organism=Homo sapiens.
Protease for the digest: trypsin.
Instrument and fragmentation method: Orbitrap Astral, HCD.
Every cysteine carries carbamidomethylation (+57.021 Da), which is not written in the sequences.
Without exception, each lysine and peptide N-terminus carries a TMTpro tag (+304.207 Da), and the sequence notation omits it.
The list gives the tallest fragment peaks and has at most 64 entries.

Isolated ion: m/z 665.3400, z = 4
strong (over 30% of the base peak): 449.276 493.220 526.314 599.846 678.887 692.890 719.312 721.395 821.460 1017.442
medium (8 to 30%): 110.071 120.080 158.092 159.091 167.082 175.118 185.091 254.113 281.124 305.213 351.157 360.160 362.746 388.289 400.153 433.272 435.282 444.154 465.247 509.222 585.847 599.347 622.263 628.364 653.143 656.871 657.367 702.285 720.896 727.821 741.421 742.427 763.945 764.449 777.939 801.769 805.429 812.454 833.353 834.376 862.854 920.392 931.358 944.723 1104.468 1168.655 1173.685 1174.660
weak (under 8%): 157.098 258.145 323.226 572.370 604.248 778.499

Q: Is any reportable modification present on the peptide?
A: None to report.

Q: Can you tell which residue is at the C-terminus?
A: R (arginine).

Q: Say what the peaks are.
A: 175.118 is y1 +R | 493.220 is y4 +GCT | 622.263 is y5 +E | 719.312 is y6 +P | 360.160 is y6^2 | 833.353 is y7 +N | 920.392 is y8 +S | 1017.442 is y9 +P | 509.222 is y9^2 | 1104.468 is y10 +S | 465.247 is b1 +C | 449.276 is b2^2 +K | 526.314 is b4^2 +PG | 599.846 is b5^2 +F | 692.890 is b6^2 +W | 721.395 is b7^2 +G | 777.939 is b8^2 +L | 821.460 is b9^2 +S | 158.092 is y1-17 | 604.248 is y5-18 | 702.285 is y6-17 | 351.157 is y6-18^2 | 812.454 is b9-18^2 | 157.098 is int(SP-28) | 167.082 is int(SP-18) | 185.091 is int(SP) | 258.145 is int(GLS) | 444.154 is int(PEGC) | 120.080 is Imm-F | 159.091 is Imm-W | 305.213 is whole tag

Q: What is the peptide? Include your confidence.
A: CKPGFWGLSPSNPEGCTR (high, 99%)

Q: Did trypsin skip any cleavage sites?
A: Zero missed sites.

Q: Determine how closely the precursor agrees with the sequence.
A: That is an error of -1.2 ppm, since the calculated m/z is 665.3408.

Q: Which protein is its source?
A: Laminin subunit alpha-5 (LAMA5, O15230), residues 758 to 775.